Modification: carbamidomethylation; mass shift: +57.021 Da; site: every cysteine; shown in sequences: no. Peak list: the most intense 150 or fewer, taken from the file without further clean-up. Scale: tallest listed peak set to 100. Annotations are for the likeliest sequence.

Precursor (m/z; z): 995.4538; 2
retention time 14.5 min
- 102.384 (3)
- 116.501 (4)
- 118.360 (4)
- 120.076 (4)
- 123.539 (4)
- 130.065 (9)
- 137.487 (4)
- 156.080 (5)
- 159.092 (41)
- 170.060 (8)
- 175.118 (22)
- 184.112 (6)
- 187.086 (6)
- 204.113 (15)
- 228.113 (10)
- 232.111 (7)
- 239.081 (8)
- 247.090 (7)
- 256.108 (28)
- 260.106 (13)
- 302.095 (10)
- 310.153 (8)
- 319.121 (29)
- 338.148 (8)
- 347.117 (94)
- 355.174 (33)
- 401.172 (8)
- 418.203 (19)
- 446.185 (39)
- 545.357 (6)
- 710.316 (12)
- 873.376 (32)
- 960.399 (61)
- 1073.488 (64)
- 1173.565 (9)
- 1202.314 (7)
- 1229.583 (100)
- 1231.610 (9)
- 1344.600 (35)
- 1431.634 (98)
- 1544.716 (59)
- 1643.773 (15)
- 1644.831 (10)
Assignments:
ion	m/z
y1	175.118
y3	418.203
y5	710.316
y6	873.376
y7	960.399
y8	1073.488
y10	1229.583
y11	1344.600
y12	1431.634
y13	1544.716
y14	1643.773
b2	347.117
b3	446.185
y3-NH3	401.172
a2	319.121
internal CV-CO	232.111
internal CV	260.106
W immonium	159.092
Putative peptide: WCVLSDGVLSYYENER (confident, 99%)
Modifications: only the fixed ones
Formula: C88H128N22O29S
Calculated mass: 1988.8938 Da
Share of listed intensity explained: 77%
Measured neutral mass: 1988.893 Da
Order not shown by the fragments: W1-C2, G7-V8, Y12-E13, N14-E15

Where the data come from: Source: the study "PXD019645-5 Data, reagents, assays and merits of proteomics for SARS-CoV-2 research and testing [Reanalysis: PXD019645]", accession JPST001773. Digested with trypsin. The peptides were measured on Orbitrap Fusion Lumos.